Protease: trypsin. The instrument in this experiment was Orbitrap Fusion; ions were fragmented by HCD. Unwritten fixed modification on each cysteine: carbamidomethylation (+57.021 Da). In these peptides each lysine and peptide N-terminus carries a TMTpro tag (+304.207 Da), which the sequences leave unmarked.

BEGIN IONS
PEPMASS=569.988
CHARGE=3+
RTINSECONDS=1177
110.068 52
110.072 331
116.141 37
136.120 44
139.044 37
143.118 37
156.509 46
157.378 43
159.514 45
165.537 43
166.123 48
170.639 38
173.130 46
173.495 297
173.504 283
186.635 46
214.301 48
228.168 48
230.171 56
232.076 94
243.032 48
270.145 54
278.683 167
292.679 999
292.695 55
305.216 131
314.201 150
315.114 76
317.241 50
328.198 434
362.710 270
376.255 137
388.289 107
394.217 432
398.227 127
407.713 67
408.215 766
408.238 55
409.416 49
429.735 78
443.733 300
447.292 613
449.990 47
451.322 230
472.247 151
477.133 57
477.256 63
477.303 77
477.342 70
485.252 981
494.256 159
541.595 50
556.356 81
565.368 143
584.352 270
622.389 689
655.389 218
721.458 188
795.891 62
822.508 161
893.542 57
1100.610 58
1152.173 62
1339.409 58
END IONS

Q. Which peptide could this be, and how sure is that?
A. AAHACATVGNK
Posterior probability: 99%

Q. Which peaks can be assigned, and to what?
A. 110.072 immonium H | 232.076 AC internal | 292.679 b_3++ | 305.216 intact tag | 328.198 b_4++ | 376.255 b_1+ | 408.215 b_5++ | 443.733 b_6++ | 447.292 b_2+ | 451.322 y_1+ | 485.252 b_7-H2O++ | 494.256 b_7++ | 556.356 a_3+ | 565.368 y_2+ | 584.352 b_3+ | 622.389 y_3+ | 655.389 b_4+ | 721.458 y_4+ | 822.508 y_5+ | 893.542 y_6+

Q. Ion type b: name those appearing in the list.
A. b1, b2, b3, b4, b5, b6 and b7.